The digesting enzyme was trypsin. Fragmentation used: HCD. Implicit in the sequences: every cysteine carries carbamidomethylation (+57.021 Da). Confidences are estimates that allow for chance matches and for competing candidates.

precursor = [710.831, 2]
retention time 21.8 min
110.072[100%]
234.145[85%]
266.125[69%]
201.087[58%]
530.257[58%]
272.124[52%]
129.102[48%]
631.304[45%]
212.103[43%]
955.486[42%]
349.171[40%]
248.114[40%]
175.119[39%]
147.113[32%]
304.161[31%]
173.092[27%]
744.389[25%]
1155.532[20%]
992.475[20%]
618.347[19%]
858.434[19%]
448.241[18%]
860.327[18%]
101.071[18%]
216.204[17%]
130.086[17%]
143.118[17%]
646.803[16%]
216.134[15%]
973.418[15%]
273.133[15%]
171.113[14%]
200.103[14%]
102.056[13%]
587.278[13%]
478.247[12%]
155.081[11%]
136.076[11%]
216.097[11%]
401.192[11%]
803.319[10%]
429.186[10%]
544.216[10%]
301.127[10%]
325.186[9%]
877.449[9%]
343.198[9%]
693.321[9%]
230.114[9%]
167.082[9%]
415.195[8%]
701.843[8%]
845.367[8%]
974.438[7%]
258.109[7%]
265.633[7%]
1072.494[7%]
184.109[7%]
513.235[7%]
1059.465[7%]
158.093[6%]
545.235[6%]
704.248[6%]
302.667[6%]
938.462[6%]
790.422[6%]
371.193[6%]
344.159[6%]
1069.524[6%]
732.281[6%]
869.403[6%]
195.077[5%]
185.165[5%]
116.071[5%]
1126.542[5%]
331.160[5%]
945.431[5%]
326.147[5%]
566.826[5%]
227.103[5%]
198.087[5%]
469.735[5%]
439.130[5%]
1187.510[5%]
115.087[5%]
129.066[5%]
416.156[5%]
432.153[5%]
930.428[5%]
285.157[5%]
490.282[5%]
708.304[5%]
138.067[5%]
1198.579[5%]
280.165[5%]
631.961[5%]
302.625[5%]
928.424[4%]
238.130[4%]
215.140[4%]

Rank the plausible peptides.
  GAHYDCVGLVDSK: 0.99

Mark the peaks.
a2 = 101.07; immonium H = 110.07; b2 = 129.07; y1-H2O = 129.10; y1-NH3 = 130.09; immonium Y = 136.08; int GL-CO = 143.12; y1 = 147.11; int GL = 171.11; y2-H2O = 216.13; y2 = 234.15; a3 = 238.13; b3-H2O = 248.11; b3 = 266.13; y3-H2O = 331.16; y3 = 349.17; a4 = 401.19; int HYD = 416.16; b4 = 429.19; int DCVG = 432.15; int YDC = 439.13; y4 = 448.24; b5 = 544.22; y6 = 618.35; y11++ = 646.80; b6 = 704.25; b7 = 803.32; b8 = 860.33; y8 = 877.45; a9 = 945.43; b9 = 973.42; y9 = 992.48; b10 = 1072.49; y10 = 1155.53; b11 = 1187.51

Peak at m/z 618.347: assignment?
m/z 618.347 is due to y6, that is, the last 6 residues (GLVDSK), charge 1+.

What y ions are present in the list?
y1, y2, y3, y4, y6, y8, y9, y10 and y11.

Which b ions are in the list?
b2, b3, b4, b5, b6, b7, b8, b9, b10 and b11.